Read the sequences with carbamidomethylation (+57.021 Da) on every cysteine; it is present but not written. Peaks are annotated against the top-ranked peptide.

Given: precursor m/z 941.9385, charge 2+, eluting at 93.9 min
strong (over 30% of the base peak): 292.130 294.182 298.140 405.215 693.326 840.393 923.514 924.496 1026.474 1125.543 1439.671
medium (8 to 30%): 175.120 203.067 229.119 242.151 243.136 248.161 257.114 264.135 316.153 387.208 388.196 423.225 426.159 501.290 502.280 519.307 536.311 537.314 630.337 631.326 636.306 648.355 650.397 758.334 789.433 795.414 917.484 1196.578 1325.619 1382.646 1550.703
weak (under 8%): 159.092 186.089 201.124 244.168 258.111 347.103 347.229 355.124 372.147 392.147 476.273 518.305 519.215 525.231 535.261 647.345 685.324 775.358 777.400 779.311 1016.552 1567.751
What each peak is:
y2 +TK 248.161
y3 +V 347.229
y4 +E 476.273
y5 +C 636.306
y6 +G 693.326
y7 +F 840.393
y8 +W 1026.474
y9 +V 1125.543
y10 +A 1196.578
y11 +E 1325.619
y12 +G 1382.646
y13 +G 1439.671
b2 +DS 203.067
b3 +I 316.153
b8 758.334
y14-NH3 1550.703
y14-H2O^2+ 775.358
b3-H2O 298.140
int. QG 186.089
int. SI 201.124
int. EV 229.119
int. IQ 242.151
int. GEA 258.111
int. GCE 347.103
immonium W 159.092
Proposed peptides:
1. DSIQGGEAVWFGCEVTK - 99%
Mods: only the fixed ones
Molecular formula: C82H123N21O28S
Precursor error: +3.0 ppm
Bond coverage: 14 of 16
Residues whose order the peaks leave open: D1-S2, T16-K17

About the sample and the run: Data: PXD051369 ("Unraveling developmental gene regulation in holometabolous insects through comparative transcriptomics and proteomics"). Sample origin: Bombyx mori. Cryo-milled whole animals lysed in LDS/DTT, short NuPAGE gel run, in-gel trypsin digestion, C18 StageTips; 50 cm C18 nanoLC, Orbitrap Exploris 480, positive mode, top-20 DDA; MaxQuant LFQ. The sample: material: whole animal; time: pupa, day 3 post-pupation; stage: pupa. The proteins underwent trypsin digestion. Measured on Orbitrap Exploris 480 (HCD).